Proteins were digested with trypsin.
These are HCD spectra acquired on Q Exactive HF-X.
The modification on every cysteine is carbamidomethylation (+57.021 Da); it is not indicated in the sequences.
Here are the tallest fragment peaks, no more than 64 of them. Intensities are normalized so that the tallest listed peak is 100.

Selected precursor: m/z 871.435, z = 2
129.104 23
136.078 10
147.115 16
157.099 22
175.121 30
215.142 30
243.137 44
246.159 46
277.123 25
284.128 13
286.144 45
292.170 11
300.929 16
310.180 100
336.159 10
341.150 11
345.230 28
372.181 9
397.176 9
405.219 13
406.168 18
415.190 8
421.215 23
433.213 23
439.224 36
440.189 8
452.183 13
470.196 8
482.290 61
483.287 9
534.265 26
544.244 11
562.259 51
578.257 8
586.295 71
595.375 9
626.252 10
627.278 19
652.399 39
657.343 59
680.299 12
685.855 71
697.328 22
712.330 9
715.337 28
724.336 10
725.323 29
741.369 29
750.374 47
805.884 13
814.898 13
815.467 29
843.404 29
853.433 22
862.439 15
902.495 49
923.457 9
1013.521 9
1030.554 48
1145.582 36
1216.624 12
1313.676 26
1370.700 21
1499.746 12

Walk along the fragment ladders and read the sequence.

The 2+ precursor ion, m/z 871.435, has neutral mass 1740.855 Da.

The y series is read from the C-terminus and starts from water plus a proton (19.018):
y1 175.121: +156.103 = R
y2 246.159: +71.038 = A
y3 345.230: +99.071 = V
y4 482.290: +137.060 = H
y5 595.375: +113.085 = L/I
y6 652.399: +57.024 = G
y7 815.467: +163.068 = Y
y8 902.495: +87.028 = S
y9 1030.554: +128.059 = Q
y10 1145.582: +115.028 = D
y11 1216.624: +71.042 = A
y12 1313.676: +97.052 = P
y13 1370.700: +57.024 = G
y14 1499.746: +129.046 = E
Step from the last y ion to MH+: 242.12 = a gap that may be E + L/I, or N + Q (this step gives no order)

The b-ion series, read from the N-terminus, with a start of 1.007 (one proton):
b2 243.137: +242.130 = a gap that may be E + L/I, or K + N (this step gives no order)
b3 372.181: +129.044 = E
b ion 712.330: +340.149 = an unassigned stretch

Together the steps give <gap 242.130>EGPADQSYGLHVAR, with each open stretch written as its mass. Each L may be isoleucine.

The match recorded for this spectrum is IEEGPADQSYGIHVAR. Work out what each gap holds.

IE accounts for the 242.130 gap (calc. 242.127).
Calculated mass 1740.843 Da; observed 1740.855 Da.

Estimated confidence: 0.90
Annotation:
ion	m/z
y1	175.121
y2	246.159
y3	345.230
y4	482.290
y5	595.375
y6	652.399
y7	815.467
y8	902.495
y9	1030.554
y10	1145.582
y11	1216.624
y12	1313.676
y12^2	657.343
y13	1370.700
y13^2	685.855
y14	1499.746
y14^2	750.374
y15^2	814.898
b2	243.137
b3	372.181
b7	712.330
y9-NH3	1013.521
y14-H2O^2	741.369
a2	215.142
precursor-H2O^2	862.439
EGP internal	284.128
GPAD internal	341.150
SYGI internal	421.215
imm. Y	136.078